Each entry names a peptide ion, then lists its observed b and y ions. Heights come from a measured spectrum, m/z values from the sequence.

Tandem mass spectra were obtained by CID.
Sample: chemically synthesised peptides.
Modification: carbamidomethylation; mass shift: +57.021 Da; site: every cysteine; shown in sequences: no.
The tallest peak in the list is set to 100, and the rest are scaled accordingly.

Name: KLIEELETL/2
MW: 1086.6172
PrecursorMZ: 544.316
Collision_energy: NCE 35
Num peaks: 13
233.15 45 y2
355.27 18 b3
362.19 15 y3
475.28 15 y4
478.77 42 b8^2+
484.31 18 b4
604.32 12 y5
613.36 27 b5
726.44 39 b6
733.36 21 y6
846.45 6 y7
855.48 100 b7
956.53 76 b8

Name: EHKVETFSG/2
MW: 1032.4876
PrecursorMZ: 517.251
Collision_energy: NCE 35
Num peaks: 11
163.07 33 y2
267.11 17 b2
310.14 17 y3
411.19 33 y4
436.22 33 b7^2+
452.73 83 y8^2+
479.74 67 b8^2+
494.27 17 b4
623.31 17 b5
767.39 100 y7
871.43 17 b7

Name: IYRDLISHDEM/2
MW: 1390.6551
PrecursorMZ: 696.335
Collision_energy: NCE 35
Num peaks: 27
277.15 3 b2
279.10 3 y2
331.19 4 b5^2+
366.16 3 y6^2+
387.73 1 b6^2+
394.13 3 y3
422.70 2 y7^2+
431.25 3 b7^2+
433.26 6 b3
480.21 3 y8^2+
499.77 18 b8^2+
531.19 62 y4
548.28 17 b4
557.29 56 b9^2+
558.26 26 y9^2+
618.22 34 y5
621.81 100 b10^2+
639.79 17 y10^2+
661.37 21 b5
731.30 7 y6
774.45 61 b6
844.39 6 y7
861.48 20 b7
959.41 6 y8
998.54 12 b8
1113.57 7 b9
1115.52 1 y9

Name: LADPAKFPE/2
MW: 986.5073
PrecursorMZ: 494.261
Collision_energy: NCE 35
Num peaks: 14
185.13 27 b2
245.11 45 y2
300.16 59 b3
344.69 23 y6^2+
392.18 18 y3
402.20 100 y7^2+
420.73 32 b8^2+
437.72 5 y8^2+
468.25 5 b5
596.34 14 b6
688.37 82 y6
743.41 41 b7
803.39 64 y7
874.43 5 y8

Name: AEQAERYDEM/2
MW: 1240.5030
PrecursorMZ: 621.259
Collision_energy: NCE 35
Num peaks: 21
201.09 19 b2
279.10 6 y2
329.15 12 b3
357.15 2 y5^2+
394.13 5 y3
400.18 10 b4
424.70 3 b7^2+
482.21 12 b8^2+
521.22 48 y8^2+
529.23 8 b5
546.73 100 b9^2+
557.19 61 y4
585.74 7 y9^2+
685.33 67 b6
713.29 11 y5
842.33 16 y6
848.39 19 b7
913.37 21 y7
963.42 28 b8
1041.43 13 y8
1092.46 40 b9

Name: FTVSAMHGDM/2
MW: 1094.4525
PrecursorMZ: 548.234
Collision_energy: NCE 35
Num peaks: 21
249.12 31 b2
265.09 3 y2
322.11 7 y3
331.13 4 y6^2+
348.19 4 b3
374.64 10 y7^2+
416.19 1 b8^2+
424.18 24 y8^2+
435.22 12 b4
459.17 13 y4
473.71 22 b9^2+
506.26 7 b5
590.21 25 y5
637.30 6 b6
661.24 41 y6
748.28 81 y7
774.36 6 b7
831.38 1 b8
847.34 100 y8
946.41 21 b9
948.39 10 y9

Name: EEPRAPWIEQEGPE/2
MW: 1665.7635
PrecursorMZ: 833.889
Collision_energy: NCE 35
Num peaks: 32
245.11 7 y2
302.13 13 y3
356.15 4 b3
431.18 11 y4
433.71 3 b7^2+
490.25 3 b8^2+
512.25 8 b4
554.77 9 b9^2+
559.24 17 y5
583.28 22 b5
618.80 7 b10^2+
656.32 14 y11^2+
680.34 10 b6
683.33 11 b11^2+
688.28 27 y6
704.85 100 y12^2+
711.84 17 b12^2+
760.36 34 b13^2+
769.37 15 y13^2+
801.36 70 y7
866.42 18 b7
979.50 43 b8
987.44 10 y8
1084.49 33 y9
1108.54 24 b9
1155.53 16 y10
1236.60 16 b10
1311.63 36 y11
1365.64 23 b11
1408.69 3 y12
1422.66 18 b12
1537.73 2 y13

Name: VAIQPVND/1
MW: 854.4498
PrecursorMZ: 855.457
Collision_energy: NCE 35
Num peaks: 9
248.09 5 y2
347.16 1 y3
412.26 7 b4
444.21 100 y4
509.31 2 b5
572.27 17 y5
608.38 17 b6
685.35 11 y6
722.42 21 b7

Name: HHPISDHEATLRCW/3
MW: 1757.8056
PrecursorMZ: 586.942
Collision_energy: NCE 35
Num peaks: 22
275.13 27 b2
365.13 1 y2
412.69 10 b7^2+
468.22 3 y7^2+
477.21 18 b8^2+
485.26 1 b4
512.73 10 b9^2+
521.23 5 y3
536.75 10 y8^2+
563.26 3 b10^2+
634.31 5 y4
637.78 4 y10^2+
687.32 5 b6
694.32 3 y11^2+
697.85 3 b12^2+
735.36 17 y5
742.85 100 y12^2+
777.87 3 b13^2+
806.40 19 y6
811.38 8 y13^2+
935.44 8 y7
1072.50 3 y8